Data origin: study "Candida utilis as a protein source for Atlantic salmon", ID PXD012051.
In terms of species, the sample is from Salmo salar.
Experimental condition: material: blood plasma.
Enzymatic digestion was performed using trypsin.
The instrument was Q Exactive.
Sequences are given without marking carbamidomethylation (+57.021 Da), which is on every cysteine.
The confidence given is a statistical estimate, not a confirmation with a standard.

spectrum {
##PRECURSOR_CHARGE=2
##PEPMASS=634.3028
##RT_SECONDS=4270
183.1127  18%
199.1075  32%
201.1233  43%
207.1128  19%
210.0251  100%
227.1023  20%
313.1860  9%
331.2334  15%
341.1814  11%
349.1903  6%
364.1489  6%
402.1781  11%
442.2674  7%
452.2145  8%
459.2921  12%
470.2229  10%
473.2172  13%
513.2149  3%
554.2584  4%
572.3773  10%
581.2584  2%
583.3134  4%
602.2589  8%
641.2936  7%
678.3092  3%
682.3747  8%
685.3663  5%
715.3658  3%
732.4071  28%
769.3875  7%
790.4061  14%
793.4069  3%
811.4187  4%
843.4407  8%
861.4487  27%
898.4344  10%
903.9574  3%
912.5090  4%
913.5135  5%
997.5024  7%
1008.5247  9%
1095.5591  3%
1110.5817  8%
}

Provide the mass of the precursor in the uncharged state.
Using (m/z − 1.00728) × 2, the mass is 1266.591 Da.

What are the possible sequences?
DGSFECIQAIK
Estimated confidence: high
Competing matches: none in contention

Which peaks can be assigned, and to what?
internal IQA at 313.1860 | y3 at 331.2334 | internal SFE at 364.1489 | internal CIQ at 402.1781 | y4-NH3 at 442.2674 | y4 at 459.2921 | internal CIQA at 473.2172 | y5 at 572.3773 | y6 at 732.4071 | y7-H2O at 843.4407 | y7 at 861.4487 | y8 at 1008.5247 | y9 at 1095.5591

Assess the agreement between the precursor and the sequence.
m/z calculated: 634.3030. Resulting error: -0.3 ppm.